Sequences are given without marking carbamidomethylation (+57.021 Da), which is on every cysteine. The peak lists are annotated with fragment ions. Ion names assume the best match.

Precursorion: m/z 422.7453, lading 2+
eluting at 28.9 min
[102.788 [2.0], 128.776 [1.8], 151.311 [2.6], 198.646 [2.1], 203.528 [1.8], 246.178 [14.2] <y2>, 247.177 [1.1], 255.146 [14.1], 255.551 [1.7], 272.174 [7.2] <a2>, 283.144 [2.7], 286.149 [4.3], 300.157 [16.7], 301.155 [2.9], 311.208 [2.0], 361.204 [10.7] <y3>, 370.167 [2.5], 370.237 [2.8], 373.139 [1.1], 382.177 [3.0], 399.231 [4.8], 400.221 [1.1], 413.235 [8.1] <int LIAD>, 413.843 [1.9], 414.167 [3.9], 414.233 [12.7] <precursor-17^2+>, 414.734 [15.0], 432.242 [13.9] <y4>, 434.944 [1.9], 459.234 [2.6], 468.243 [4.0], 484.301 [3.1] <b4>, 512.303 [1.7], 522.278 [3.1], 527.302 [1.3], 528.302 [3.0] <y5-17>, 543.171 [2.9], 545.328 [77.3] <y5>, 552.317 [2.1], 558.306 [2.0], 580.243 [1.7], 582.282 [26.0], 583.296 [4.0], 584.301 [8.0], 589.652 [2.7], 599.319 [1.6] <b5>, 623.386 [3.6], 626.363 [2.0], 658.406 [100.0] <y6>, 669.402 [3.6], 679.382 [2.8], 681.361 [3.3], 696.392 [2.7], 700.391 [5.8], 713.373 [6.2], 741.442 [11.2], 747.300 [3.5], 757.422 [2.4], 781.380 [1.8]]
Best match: WLIADVK (prob. 99%)
Molecular formula: C41H65N9O10
Monoisotopic mass: 843.4854 Da
Explained intensity: 55%
Protein match: Sm domain-containing protein (PDIGIT_LOCUS1628, A0A9W4U5M1)
Position in protein: 153-159
Protein's organism: Periconia digitata
Measured neutral mass: 843.476 Da
Residues whose order the peaks leave open: V6-K7

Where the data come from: The origin of the sample is Periconia digitata. Conditions of this sample: strain: Y3 (CNCM I-4278); material: mycelium. Enzyme used for proteolysis: trypsin. Recorded on timsTOF Pro.